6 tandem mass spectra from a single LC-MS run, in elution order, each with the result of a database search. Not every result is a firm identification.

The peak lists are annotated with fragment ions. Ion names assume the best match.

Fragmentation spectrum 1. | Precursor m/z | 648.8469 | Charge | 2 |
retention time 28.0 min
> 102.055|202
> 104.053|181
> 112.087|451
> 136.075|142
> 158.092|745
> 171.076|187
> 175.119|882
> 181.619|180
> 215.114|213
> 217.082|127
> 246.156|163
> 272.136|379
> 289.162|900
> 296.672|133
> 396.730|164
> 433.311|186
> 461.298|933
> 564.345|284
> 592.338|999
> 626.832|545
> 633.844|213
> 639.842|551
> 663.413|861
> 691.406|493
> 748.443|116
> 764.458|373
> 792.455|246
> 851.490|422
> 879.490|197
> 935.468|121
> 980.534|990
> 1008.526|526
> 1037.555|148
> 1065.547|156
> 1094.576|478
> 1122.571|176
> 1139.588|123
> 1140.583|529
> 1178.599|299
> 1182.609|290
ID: no confident match

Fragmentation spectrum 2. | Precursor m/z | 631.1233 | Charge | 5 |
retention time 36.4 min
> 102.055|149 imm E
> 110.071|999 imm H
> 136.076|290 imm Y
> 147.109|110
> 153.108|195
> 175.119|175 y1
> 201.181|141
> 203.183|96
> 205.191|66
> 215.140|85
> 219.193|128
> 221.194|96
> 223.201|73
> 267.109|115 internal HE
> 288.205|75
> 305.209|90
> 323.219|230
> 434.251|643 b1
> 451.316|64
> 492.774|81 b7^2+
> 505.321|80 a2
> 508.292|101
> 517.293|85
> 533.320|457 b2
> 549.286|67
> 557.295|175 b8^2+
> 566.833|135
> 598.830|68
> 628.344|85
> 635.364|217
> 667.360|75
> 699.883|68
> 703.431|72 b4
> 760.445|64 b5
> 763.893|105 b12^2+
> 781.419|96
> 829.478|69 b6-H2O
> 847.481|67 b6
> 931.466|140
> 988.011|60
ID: [iTRAQ8plex]-EVVAGSHELGQDYEHVTM[Oxidation]LQERFR with an M+1 precursor
How sure: 0.80
Next best: anything else - 0.20

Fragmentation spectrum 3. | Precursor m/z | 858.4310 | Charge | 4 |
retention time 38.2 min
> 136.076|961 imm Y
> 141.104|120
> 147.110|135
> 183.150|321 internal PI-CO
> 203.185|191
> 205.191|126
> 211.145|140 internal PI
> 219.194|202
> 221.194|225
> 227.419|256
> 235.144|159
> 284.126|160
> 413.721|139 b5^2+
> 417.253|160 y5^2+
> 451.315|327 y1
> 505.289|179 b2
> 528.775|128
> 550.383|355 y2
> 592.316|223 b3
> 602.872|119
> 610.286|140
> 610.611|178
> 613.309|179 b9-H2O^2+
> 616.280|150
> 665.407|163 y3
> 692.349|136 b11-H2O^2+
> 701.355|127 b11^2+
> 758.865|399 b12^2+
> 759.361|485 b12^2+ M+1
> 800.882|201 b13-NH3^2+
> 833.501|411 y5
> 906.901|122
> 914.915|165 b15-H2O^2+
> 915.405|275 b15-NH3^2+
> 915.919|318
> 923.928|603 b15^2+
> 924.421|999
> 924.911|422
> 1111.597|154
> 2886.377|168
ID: [iTRAQ8plex]-AESPHTQSTSADTNDPIYVGGYPADVK[iTRAQ8plex] with an M+2 precursor
How sure: 0.85
Next best: anything else - 0.15

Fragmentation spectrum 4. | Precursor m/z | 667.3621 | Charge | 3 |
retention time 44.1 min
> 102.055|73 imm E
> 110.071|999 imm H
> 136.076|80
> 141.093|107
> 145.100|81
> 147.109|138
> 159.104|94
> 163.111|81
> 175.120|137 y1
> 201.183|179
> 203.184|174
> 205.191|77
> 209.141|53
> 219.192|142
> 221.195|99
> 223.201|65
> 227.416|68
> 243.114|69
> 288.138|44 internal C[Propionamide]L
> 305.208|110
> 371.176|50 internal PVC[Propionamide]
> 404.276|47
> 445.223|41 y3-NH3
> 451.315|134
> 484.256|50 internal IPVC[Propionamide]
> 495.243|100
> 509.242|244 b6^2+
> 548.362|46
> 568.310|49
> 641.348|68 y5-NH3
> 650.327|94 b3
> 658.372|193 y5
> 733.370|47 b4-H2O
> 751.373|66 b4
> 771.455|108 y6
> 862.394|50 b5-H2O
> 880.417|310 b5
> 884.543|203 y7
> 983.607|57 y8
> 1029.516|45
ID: [iTRAQ8plex]-TEDTEHVIIPVC[Propionamide]LR
How sure: 0.70
Next best: anything else - 0.30

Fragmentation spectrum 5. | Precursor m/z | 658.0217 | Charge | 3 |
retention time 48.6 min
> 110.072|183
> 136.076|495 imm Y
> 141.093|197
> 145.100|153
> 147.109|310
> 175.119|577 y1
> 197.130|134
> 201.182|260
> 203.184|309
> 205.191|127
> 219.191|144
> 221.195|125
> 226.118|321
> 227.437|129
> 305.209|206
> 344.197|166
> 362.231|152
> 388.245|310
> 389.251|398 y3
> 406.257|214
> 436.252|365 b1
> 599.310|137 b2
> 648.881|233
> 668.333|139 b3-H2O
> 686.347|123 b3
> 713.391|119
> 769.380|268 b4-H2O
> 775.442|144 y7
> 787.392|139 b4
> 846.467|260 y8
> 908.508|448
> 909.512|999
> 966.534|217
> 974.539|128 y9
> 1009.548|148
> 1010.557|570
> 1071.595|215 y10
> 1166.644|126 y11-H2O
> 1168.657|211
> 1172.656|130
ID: [iTRAQ8plex]-MYSTIPQASALDLTR with an M+1 precursor
How sure: 0.99

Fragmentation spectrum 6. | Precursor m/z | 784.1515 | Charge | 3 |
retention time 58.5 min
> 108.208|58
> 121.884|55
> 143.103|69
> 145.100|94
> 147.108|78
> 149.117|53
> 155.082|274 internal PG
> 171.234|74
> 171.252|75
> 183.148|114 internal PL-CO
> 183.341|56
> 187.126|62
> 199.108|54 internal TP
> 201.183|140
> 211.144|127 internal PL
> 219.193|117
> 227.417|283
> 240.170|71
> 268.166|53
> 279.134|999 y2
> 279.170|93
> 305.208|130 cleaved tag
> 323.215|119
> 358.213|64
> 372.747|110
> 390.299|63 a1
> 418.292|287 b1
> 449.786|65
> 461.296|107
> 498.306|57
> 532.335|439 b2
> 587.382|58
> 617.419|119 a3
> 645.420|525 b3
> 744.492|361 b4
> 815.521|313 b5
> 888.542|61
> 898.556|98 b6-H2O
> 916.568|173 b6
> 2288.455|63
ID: [iTRAQ8plex]-LNLVATPLFVK[iTRAQ8plex]PGIPY
How sure: 0.90

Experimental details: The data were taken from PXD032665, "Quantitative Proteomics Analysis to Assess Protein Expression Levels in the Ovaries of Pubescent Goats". The sample is from Capra hircus. The digesting enzyme was trypsin. Instrument for these spectra: Q Exactive HF.